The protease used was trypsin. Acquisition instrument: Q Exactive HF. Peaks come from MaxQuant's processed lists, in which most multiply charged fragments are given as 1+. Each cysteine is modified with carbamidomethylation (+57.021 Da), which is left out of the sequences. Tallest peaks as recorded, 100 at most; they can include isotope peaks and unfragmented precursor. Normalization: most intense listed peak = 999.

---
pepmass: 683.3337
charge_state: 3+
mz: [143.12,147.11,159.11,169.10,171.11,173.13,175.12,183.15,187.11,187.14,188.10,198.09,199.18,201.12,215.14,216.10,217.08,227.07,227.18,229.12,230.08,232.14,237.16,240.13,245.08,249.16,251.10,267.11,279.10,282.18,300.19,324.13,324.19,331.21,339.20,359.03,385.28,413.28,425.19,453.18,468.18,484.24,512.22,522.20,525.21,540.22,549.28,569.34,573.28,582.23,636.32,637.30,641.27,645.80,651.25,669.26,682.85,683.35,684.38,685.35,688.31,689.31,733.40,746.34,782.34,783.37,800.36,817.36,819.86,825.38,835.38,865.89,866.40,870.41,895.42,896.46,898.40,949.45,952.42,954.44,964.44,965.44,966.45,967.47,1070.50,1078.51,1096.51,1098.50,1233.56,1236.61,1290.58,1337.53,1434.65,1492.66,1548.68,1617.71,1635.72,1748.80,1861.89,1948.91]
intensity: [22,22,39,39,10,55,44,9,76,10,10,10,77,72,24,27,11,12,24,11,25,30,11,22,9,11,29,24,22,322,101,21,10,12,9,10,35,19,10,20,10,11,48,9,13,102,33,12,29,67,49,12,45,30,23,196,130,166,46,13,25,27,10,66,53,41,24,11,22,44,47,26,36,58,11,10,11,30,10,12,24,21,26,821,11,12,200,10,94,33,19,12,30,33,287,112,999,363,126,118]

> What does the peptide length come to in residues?
Residues: 21.

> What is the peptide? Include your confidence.
VSLISGGGSGHEPSFSSMVGR [99%]

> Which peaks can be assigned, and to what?
y1: 175.12
y2: 232.14
y3: 331.21
y5: 549.28
y6: 636.32
y7: 783.37
y8: 870.41
y9: 967.47
y9++: 484.24
y10: 1096.51
y11: 1233.56
y12: 1290.58
y12++: 645.80
y13++: 689.31
y14: 1434.65
y15++: 746.34
y16: 1548.68
y17: 1635.72
y18: 1748.80
y19: 1861.89
y20: 1948.91
b2: 187.11
b3: 300.19
b4: 413.28
y9-H2O: 949.45
y10-H2O: 1078.51
y17-H2O: 1617.71
y18-H2O++: 865.89
y18-NH3++: 866.40
y20-NH3++: 966.45
b2-H2O: 169.10
b3-H2O: 282.18
a2: 159.11
a4: 385.28
int SL-CO: 173.13
int LI-CO: 199.18
int SL: 201.12
int LI: 227.18
int HE: 267.11
int GHE: 324.13

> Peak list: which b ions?
b2, b3 and b4.

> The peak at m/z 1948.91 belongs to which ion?
m/z 1948.91 = y20; the last 20 residues (SLISGGGSGHEPSFSSMVGR), charge 1+.

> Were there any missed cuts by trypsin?
Zero missed sites.

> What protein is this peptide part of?
Dihydroxyacetone kinase (SMACR_02626, A0A8S9A4M4), residues 59 to 79.